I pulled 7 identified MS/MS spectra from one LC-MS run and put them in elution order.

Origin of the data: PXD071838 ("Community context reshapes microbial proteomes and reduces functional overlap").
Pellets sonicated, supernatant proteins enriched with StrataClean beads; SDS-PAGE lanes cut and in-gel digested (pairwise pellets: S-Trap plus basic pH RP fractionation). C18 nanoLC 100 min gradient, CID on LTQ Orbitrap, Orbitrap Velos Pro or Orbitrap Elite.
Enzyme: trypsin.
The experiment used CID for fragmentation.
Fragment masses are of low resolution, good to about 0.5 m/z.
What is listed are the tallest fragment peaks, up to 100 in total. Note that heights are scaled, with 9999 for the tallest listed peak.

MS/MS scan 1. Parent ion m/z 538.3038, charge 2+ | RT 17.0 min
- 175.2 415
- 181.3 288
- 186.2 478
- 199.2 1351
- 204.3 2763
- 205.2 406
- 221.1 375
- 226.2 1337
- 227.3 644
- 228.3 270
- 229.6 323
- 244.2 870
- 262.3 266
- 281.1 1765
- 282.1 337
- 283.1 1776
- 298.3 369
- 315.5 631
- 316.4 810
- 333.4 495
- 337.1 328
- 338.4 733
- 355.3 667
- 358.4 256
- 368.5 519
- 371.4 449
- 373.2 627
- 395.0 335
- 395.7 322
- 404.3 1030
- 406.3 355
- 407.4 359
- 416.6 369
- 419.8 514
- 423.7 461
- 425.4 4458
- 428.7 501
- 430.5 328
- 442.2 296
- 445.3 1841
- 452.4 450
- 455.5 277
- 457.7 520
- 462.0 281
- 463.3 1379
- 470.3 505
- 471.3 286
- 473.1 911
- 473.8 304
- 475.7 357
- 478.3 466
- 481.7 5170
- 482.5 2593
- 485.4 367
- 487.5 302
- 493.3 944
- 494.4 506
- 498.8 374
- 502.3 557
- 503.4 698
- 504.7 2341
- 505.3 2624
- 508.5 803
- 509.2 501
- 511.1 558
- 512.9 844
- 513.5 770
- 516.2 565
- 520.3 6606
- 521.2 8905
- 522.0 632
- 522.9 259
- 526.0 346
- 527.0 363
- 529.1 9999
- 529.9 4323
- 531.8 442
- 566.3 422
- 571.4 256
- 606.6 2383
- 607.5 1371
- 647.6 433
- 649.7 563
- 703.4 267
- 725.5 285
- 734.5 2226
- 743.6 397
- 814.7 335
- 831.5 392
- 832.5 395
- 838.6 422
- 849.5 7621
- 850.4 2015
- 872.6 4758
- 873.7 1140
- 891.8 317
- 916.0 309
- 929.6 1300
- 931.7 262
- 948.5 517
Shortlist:
  ILDKTTAEGK (99%)
Molecular formula: C46H82N12O17
Calculated monoisotopic mass: 1074.5921 Da
Intensity explained: 43%
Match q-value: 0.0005
Measured neutral mass: 1074.593 Da
Annotation: 204.3 y2; 333.4 y3; 404.3 y4; 505.3 y5; 734.5 y7; 849.5 y8; 425.4 y8 2+; 481.7 y9 2+; 470.3 b4; 571.4 b5; 743.6 b7; 872.6 b8; 929.6 b9; 244.2 y5-H2O 2+; 832.5 y8-NH3; 452.4 b4-H2O; 725.5 b7-H2O; 199.2 a2; 529.1 precursor-H2O 2+; 850.4 y8 M+1; 873.7 b8 M+1

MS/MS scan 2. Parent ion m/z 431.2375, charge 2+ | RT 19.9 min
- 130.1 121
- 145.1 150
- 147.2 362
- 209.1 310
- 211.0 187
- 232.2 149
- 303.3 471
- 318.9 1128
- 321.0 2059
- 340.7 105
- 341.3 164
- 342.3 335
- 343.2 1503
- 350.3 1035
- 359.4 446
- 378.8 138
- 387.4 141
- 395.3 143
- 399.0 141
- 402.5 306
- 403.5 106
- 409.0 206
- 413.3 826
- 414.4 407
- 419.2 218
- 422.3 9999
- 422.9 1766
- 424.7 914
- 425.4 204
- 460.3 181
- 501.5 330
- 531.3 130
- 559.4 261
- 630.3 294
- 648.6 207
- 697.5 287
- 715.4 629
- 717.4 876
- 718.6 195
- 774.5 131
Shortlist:
  SGSEVVGVK (99%)
Molecular formula: C36H64N10O14
Calculated monoisotopic mass: 860.4603 Da
Intensity explained: 62%
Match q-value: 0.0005
Measured neutral mass: 860.460 Da
Annotation: 147.2 y1; 303.3 y3; 402.5 y4; 501.5 y5; 630.3 y6; 717.4 y7; 359.4 y7 2+; 559.4 b6; 715.4 b8; 350.3 y7-H2O 2+; 343.2 b4-H2O; 697.5 b8-H2O; 422.3 precursor-H2O 2+; 403.5 y4 M+1; 718.6 y7 M+1

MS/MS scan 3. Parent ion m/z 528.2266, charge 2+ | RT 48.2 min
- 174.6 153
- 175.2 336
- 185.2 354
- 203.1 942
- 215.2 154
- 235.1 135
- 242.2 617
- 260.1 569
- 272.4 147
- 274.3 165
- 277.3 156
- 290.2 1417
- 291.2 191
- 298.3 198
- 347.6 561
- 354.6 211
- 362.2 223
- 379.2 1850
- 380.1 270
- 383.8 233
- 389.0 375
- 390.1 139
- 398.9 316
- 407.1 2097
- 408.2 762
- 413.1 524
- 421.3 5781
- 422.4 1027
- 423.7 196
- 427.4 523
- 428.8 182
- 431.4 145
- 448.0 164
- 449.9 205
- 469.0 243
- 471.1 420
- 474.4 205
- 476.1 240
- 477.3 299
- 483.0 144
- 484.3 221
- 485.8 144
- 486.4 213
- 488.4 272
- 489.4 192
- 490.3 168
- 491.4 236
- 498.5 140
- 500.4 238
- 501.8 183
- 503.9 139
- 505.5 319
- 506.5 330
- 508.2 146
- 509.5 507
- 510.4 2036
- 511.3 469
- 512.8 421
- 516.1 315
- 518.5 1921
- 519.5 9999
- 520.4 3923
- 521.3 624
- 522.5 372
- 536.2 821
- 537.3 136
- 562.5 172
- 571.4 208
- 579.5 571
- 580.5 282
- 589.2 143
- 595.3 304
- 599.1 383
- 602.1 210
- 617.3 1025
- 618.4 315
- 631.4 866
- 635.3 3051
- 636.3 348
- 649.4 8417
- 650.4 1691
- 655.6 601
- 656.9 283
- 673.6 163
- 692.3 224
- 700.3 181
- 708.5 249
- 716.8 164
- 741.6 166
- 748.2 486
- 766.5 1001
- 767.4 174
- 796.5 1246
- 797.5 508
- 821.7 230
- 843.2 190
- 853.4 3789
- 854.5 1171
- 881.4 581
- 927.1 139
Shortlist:
  DSGFEVMDR (99%)
Molecular formula: C43H66N12O17S
Calculated monoisotopic mass: 1054.4390 Da
Intensity explained: 66%
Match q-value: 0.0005
Measured neutral mass: 1054.439 Da
Annotation: 290.2 y2; 421.3 y3; 649.4 y5; 796.5 y6; 853.4 y7; 203.1 b2; 260.1 b3; 407.1 b4; 536.2 b5; 635.3 b6; 766.5 b7; 881.4 b8; 631.4 y5-H2O; 185.2 b2-H2O; 242.2 b3-H2O; 617.3 b6-H2O; 379.2 a4; 519.5 precursor-H2O 2+; 408.2 b4 M+1; 422.4 y3 M+1; 537.3 b5 M+1; 618.4 b6-H2O M+1; 636.3 b6 M+1; 650.4 y5 M+1; 767.4 b7 M+1; 797.5 y6 M+1; 854.5 y7 M+1

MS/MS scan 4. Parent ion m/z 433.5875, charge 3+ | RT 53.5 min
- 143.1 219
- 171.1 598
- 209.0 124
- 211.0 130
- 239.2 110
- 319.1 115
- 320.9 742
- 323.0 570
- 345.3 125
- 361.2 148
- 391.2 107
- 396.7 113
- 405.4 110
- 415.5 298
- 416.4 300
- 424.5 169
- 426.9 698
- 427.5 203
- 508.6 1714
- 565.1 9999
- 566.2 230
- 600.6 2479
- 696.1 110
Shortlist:
  VALYGVDHLIAK (90%)
Molecular formula: C61H99N15O16
Calculated monoisotopic mass: 1297.7394 Da
Intensity explained: 81%
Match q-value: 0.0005
Measured neutral mass: 1297.741 Da
Annotation: 426.9 y8 2+; 508.6 y9 2+; 565.1 y10 2+; 600.6 y11 2+; 171.1 b2; 143.1 a2

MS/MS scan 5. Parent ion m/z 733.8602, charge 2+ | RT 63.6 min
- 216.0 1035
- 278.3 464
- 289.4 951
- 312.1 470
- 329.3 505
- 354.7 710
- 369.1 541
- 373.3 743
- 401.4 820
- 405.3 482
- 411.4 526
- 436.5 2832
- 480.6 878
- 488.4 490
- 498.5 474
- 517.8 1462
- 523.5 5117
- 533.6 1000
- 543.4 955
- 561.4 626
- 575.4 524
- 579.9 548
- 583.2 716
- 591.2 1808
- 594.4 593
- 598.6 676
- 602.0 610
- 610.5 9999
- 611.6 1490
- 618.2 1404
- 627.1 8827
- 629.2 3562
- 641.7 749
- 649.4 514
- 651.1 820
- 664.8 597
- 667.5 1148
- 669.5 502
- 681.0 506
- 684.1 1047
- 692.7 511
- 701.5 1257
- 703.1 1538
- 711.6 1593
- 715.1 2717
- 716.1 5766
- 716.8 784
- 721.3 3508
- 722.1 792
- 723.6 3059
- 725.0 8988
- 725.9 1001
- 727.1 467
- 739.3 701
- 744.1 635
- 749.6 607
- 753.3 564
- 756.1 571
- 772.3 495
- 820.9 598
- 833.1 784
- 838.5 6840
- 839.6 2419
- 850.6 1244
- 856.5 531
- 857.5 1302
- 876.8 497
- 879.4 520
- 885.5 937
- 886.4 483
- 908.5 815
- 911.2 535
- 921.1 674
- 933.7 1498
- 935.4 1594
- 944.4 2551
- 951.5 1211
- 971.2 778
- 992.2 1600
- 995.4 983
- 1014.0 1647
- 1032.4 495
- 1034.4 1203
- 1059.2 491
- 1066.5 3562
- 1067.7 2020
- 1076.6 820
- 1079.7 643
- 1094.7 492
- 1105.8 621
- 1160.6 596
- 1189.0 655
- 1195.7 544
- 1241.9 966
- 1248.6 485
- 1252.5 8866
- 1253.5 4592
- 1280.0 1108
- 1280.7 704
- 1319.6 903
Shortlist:
  TIGEDIDLSSFNR (99%)
Molecular formula: C62H99N17O24
Calculated monoisotopic mass: 1465.7049 Da
Intensity explained: 51%
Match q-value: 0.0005
Measured neutral mass: 1465.706 Da
Annotation: 289.4 y2; 436.5 y3; 523.5 y4; 610.5 y5; 723.6 y6; 838.5 y7; 951.5 y8; 1066.5 y9; 1195.7 y10; 598.6 y10 2+; 1252.5 y11; 627.1 y11 2+; 401.4 b4; 629.2 b6; 857.5 b8; 498.5 b5-H2O; 1160.6 b11-H2O; 373.3 a4; 488.4 a5; 725.0 precursor-H2O 2+; 611.6 y5 M+1; 1067.7 y9 M+1; 1253.5 y11 M+1

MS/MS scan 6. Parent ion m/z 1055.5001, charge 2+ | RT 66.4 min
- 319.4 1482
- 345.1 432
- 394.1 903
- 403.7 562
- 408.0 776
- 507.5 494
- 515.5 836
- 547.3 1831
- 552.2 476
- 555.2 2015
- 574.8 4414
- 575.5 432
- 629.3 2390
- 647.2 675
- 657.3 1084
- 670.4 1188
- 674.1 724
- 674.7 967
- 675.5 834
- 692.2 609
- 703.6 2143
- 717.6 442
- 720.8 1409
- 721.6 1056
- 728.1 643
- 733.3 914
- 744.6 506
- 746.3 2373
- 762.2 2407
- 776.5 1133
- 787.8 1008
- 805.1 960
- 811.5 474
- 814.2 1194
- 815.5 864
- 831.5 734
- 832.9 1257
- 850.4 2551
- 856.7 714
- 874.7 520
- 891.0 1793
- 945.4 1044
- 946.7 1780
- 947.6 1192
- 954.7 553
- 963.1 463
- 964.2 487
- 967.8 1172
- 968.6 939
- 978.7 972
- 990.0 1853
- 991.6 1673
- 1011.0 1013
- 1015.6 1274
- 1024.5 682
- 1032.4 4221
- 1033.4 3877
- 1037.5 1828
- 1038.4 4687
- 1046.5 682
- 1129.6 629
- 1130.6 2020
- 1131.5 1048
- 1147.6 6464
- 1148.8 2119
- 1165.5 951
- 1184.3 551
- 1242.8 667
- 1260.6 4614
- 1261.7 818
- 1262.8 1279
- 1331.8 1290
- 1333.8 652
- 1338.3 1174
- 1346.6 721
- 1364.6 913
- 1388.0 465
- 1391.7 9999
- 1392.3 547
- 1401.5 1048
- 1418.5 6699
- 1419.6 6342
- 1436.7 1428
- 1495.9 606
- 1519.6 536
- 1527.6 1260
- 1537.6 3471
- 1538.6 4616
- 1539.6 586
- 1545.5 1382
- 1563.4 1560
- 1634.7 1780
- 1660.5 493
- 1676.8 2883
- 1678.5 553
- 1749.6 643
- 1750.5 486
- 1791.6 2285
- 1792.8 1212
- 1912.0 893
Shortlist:
  EYDNAVSALSDAQAQLDTAK (99%)
Molecular formula: C88H140N24O36
Calculated monoisotopic mass: 2108.9862 Da
Intensity explained: 39%
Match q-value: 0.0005
Measured neutral mass: 2108.986 Da
Annotation: 319.4 y3; 547.3 y5; 746.3 y7; 1147.6 y11; 574.8 y11 2+; 1260.6 y12; 1331.8 y13; 1418.5 y14; 408.0 b3; 692.2 b6; 850.4 b8; 1165.5 b11; 1364.6 b13; 1676.8 b16; 1791.6 b17; 1129.6 y11-H2O; 674.1 b6-H2O; 762.2 b7-NH3; 1032.4 b10-H2O; 1346.6 b13-H2O; 657.3 y6-H2O or y13-H2O 2+; 945.4 y9 or b9-H2O; 1046.5 precursor-H2O 2+; 1148.8 y11 M+1; 1261.7 y12 M+1; 1419.6 y14 M+1

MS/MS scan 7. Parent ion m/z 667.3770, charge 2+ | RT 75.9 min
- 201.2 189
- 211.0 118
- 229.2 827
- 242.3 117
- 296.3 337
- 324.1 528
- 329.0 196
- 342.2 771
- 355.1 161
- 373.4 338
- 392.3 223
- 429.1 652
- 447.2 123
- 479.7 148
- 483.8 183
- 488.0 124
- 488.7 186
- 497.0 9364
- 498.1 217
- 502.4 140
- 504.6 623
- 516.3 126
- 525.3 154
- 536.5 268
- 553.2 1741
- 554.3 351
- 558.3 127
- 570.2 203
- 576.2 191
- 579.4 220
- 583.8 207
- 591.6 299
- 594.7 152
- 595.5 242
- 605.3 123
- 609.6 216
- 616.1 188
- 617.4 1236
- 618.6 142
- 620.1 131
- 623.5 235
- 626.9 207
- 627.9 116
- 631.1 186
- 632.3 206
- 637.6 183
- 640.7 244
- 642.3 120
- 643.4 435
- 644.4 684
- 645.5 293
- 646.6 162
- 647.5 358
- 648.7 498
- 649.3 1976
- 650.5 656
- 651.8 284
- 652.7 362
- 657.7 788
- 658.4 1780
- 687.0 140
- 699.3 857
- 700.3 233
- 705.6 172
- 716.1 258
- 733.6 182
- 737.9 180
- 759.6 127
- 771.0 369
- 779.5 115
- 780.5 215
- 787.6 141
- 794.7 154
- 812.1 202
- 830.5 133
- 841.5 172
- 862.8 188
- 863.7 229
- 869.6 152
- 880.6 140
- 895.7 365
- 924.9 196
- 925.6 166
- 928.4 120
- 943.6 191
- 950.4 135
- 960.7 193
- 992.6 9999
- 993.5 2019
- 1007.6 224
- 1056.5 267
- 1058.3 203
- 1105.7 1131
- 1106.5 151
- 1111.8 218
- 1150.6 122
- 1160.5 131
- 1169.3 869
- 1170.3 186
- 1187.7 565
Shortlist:
  EVIPDYLMLLK (99%)
Molecular formula: C63H104N12O17S
Calculated monoisotopic mass: 1332.7363 Da
Intensity explained: 58%
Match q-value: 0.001
Measured neutral mass: 1332.739 Da
Annotation: 373.4 y3; 617.4 y5; 780.5 y6; 992.6 y8; 497.0 y8 2+; 1105.7 y9; 553.2 y9 2+; 229.2 b2; 342.2 b3; 554.3 b5; 699.3 b6-H2O; 1056.5 b9-H2O; 658.4 precursor-H2O 2+; 700.3 b6-H2O M+1; 993.5 y8 M+1